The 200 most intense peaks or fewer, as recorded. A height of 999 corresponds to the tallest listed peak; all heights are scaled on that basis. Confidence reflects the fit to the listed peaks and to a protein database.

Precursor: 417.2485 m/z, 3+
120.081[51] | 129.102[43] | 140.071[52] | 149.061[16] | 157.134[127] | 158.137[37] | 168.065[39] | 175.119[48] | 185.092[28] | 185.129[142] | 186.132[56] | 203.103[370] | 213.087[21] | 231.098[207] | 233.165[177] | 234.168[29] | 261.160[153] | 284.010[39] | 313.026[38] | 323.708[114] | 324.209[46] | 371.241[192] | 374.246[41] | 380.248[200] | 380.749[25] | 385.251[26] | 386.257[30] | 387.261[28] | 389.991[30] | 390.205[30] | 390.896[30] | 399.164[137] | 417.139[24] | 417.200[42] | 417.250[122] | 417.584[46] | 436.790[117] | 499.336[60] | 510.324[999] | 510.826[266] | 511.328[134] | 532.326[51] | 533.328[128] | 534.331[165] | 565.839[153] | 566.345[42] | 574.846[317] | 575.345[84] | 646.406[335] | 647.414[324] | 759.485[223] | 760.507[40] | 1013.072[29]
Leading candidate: TEFILFKPVR
Chance of being right: 0.99
Mass error: +0.5 ppm | Bond coverage: 8 of 9 | From protein: Conserved oligomeric Golgi complex subunit 3 (COG3, Q96JB2) | Location: 777-786 | Species: Homo sapiens | Neutral mass: 1248.724 Da | Residues the ladder does not order: P8-V9
Assignments: imm(F) = 120.081; y1 = 175.119; a2 = 203.103; b2-H2O = 213.087; b2 = 231.098; FI-CO internal = 233.165; FI-CO internal isotope = 234.168; FI internal = 261.160; y5^2+ = 323.708; y5^2+ isotope = 324.209; y3 = 371.241; FIL internal = 374.246; y6^2+ = 380.248; y6^2+ isotope = 380.749; EFI internal = 390.205; parent^3+ = 417.250; parent^3+ isotope = 417.584; y7^2+ = 436.790; y4 = 499.336; y8^2+ = 510.324; y8^2+ isotope = 510.826; y8^2+ 2nd isotope = 511.328; y9-H2O^2+ = 565.839; y9-H2O^2+ isotope = 566.345; y9^2+ = 574.846; y9^2+ isotope = 575.345; y5 = 646.406; y6 = 759.485

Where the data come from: The material is from Homo sapiens. Fragmentation | HCD.